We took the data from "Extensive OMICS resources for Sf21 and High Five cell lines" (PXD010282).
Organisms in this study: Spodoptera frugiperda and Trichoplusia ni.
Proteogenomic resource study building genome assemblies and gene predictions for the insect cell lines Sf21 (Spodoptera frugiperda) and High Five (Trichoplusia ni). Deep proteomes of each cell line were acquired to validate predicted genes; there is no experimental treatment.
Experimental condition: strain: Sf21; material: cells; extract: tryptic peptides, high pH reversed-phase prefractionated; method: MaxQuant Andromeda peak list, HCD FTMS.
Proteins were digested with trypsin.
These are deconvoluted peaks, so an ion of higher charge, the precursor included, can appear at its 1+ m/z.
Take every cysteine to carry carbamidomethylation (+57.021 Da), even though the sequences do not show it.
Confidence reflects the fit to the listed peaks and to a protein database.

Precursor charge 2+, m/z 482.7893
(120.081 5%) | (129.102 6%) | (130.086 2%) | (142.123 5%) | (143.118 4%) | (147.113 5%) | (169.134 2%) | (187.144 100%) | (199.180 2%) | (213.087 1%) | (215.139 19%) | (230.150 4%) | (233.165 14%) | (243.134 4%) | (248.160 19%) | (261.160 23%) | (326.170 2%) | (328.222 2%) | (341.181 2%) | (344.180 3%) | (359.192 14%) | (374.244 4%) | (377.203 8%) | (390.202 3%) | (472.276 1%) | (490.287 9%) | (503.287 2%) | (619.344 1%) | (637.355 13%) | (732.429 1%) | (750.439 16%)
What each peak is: 147.113 (y1 +K); 248.160 (y2 +T); 377.203 (y3 +E); 490.287 (y4 +I); 637.355 (y5 +F); 750.439 (y6 +I); 215.139 (b2 +TI); 328.222 (b3 +I); 129.102 (y1-H2O); 130.086 (y1-NH3); 230.150 (y2-H2O); 359.192 (y3-H2O); 472.276 (y4-H2O); 619.344 (y5-H2O); 732.429 (y6-H2O); 187.144 (a2); 233.165 (internal IF-CO); 243.134 (internal IE); 261.160 (internal IF); 326.170 (internal IET-H2O); 344.180 (internal IET); 374.244 (internal IIF); 390.202 (internal FIE); 503.287 (internal IFIE); 120.081 (Imm-F)
Match: TIIFIETK
Estimated confidence: 99%
Mods: none; Mass error: -0.0 ppm; Explained intensity: 95%; Residues whose order the peaks leave open: T1-I2